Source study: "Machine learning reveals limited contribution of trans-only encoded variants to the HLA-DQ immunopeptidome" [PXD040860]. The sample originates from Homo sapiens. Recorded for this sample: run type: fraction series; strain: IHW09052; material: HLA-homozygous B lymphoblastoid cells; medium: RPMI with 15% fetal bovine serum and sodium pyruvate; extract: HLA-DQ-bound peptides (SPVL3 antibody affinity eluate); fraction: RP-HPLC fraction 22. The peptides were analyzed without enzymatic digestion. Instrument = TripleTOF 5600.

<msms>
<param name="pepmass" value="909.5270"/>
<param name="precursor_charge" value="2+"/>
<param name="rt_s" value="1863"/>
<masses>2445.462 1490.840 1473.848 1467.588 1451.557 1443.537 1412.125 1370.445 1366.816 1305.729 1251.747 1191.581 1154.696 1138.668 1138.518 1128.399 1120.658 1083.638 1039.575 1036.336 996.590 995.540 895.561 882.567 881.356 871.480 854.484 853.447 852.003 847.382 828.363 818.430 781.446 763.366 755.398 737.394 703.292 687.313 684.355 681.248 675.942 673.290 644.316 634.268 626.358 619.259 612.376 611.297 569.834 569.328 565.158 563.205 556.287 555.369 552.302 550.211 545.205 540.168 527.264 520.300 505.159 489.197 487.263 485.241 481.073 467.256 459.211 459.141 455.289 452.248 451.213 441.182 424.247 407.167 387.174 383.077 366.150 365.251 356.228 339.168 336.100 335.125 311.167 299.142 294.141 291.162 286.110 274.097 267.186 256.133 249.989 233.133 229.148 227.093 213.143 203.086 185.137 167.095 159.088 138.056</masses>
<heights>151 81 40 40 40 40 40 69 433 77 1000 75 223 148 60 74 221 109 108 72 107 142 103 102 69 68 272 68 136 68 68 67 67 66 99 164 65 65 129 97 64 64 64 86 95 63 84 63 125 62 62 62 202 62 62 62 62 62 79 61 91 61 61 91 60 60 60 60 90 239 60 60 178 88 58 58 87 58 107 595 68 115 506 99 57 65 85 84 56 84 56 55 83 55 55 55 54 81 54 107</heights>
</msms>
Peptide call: (pyro)-QNIIPASTGAAKAVGKVIP
Match confidence: 90%
Modifications: cyclisation to pyroglutamate on the N-terminus
Calculated monoisotopic mass: 1817.0411 Da
Explained intensity: 32%
Source protein: Glyceraldehyde-3-phosphate dehydrogenase (GAPDH, P04406)
Location: 204-222
Neutral mass: 1817.039 Da
Labelled peaks: int(PAS) 256.133, a3 311.167, b3 339.168, int(KAVG) 356.228, b4 452.248, int(PASTGA) 485.241, b18^2 852.003, y9 882.567, y14-18 1251.747, b14 1305.729, y15 1366.816, b16 1490.840